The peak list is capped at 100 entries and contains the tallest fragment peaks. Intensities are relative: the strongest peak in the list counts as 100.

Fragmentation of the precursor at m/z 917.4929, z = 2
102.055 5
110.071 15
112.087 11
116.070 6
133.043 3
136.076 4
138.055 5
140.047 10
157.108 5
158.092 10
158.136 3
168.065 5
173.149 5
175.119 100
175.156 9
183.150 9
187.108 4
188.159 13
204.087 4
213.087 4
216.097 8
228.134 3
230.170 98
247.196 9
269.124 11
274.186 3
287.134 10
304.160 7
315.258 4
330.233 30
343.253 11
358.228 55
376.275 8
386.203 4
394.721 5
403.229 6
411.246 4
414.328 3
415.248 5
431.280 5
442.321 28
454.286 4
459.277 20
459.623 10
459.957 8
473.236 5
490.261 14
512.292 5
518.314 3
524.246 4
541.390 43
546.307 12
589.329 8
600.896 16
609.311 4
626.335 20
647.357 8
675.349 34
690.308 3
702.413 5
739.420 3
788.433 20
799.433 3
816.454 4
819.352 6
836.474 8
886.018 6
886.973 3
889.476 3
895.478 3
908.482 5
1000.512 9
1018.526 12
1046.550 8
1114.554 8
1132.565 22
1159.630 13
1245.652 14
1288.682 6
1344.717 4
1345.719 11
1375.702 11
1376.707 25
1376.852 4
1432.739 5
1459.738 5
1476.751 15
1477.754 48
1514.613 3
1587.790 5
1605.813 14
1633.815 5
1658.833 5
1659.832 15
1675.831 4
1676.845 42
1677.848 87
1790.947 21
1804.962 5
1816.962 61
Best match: [TMT6plex]-QTSELETNIVSVER
Match confidence: 99%
Other possibilities: nothing close
PTMs: a TMT 6/10/11-plex tag on the N-terminus
Molecular formula: C74[13C]4H133N20[15N]O29
Explained intensity: 46%
Cleavages seen: 12 of 13
Precursor neutral mass: 1832.971 Da
Residues whose order the peaks leave open: E6-T7
Fragment matches:
ion	m/z
y1	175.119
y2	304.160
y3	403.229
y4	490.261
y5	589.329
y6	702.413
y7	816.454
y9	1046.550
y10	1159.630
y11	1288.682
y12	1375.702
y13	1476.751
b1	358.228
b2	459.277
b3	546.307
b4	675.349
b5	788.433
b7	1018.526
b8	1132.565
b9	1245.652
b10	1344.717
y1-H2O	157.108
y1-NH3	158.092
y2-NH3	287.134
y3-NH3	386.203
y4-NH3	473.236
y7-NH3	799.433
b7-H2O	1000.512
b8-H2O	1114.554
a1	330.233
a2	431.280
a3	518.314
a4	647.357
prec-H2O(2+)	908.482
immonium E	102.055
immonium R-NH3	112.087
tag ion	230.170

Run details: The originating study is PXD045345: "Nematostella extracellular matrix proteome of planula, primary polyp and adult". This one is from Nematostella vectensis. Sample details: material: decellularized mesoglea (extracellular matrix). The peptides result from digestion with trypsin. Measurements were performed with Q Exactive as the instrument.